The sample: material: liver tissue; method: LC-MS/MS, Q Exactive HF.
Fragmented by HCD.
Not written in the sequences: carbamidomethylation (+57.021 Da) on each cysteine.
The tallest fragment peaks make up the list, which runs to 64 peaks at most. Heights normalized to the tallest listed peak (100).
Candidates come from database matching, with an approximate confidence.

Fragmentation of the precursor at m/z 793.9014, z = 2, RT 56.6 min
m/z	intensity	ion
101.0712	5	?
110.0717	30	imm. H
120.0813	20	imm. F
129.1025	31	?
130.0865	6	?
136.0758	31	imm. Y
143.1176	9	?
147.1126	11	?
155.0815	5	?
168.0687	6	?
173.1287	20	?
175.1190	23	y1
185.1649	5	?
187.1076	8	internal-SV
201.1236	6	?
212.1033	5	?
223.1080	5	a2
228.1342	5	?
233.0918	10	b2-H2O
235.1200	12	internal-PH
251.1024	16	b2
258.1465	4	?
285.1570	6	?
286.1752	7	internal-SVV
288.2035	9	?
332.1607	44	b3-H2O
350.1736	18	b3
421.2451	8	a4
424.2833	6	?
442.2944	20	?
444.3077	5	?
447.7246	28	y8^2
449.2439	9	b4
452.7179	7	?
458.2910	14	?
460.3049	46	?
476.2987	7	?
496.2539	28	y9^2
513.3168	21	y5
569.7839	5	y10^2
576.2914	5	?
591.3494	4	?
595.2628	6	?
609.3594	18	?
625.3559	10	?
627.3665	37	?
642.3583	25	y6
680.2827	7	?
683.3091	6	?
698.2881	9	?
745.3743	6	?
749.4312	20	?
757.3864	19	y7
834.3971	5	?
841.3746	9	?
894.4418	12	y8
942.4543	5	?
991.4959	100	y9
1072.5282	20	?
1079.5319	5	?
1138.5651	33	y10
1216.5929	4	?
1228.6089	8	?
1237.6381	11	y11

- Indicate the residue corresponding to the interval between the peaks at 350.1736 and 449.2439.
  The gap amounts to 99.0703; the matching residue is valine (V) at residue mass 99.0684.

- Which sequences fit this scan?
  YSVVFPHDEPLAGR
Reliability: near certain
Runners-up: -